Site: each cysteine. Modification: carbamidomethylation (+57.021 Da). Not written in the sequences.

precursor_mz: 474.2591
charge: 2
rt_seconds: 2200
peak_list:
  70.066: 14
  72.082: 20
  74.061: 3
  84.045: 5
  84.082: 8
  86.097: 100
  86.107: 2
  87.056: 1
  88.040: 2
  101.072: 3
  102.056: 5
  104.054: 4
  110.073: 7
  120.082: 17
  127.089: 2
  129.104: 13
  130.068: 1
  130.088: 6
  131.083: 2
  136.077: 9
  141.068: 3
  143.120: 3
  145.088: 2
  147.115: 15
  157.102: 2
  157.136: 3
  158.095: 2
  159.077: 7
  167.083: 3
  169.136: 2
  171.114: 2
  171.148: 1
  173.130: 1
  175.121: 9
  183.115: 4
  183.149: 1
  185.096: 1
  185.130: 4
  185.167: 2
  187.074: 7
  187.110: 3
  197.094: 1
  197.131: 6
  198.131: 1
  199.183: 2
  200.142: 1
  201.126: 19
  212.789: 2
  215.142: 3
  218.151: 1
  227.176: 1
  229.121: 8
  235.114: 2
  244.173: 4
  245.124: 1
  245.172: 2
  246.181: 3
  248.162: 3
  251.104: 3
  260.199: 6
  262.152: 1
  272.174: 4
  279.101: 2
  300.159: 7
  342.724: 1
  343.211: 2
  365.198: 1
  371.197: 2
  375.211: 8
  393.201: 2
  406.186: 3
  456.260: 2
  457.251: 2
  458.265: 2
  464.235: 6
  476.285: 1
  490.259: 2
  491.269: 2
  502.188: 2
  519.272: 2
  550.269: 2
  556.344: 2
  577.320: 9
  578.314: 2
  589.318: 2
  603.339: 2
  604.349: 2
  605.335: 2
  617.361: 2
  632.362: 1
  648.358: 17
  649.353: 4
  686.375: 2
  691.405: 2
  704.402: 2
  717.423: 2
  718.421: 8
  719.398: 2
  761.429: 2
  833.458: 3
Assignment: DAIALAMSR, probability 99%
Modifications: none | Error: +13.8 ppm | Matched intensity: 35% | Backbone bonds with an ion: 7 of 8 | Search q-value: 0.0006 | From protein: Proteasome subunit beta type-9 (PSMB9, P28065) | Protein's organism: Homo sapiens | Termini: one end was not made by the enzyme | Stretches of unproven order: D1-A2
Interpreted peaks: 175.121 (y1) | 262.152 (y2) | 393.201 (y3) | 464.235 (y4) | 577.320 (y5) | 648.358 (y6) | 187.074 (b2) | 300.159 (b3) | 371.197 (b4) | 158.095 (y1-NH3) | 245.124 (y2-NH3) | 88.040 (a1) | 159.077 (a2) | 86.097 (imm L/I) | 104.054 (imm M)

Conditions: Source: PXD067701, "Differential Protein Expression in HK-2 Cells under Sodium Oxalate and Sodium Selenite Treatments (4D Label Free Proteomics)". Sample origin: Homo sapiens. Experimental condition: strain: HK-2; material: cells. Digestion protease: trypsin. How were the spectra acquired? On Q Exactive, using HCD.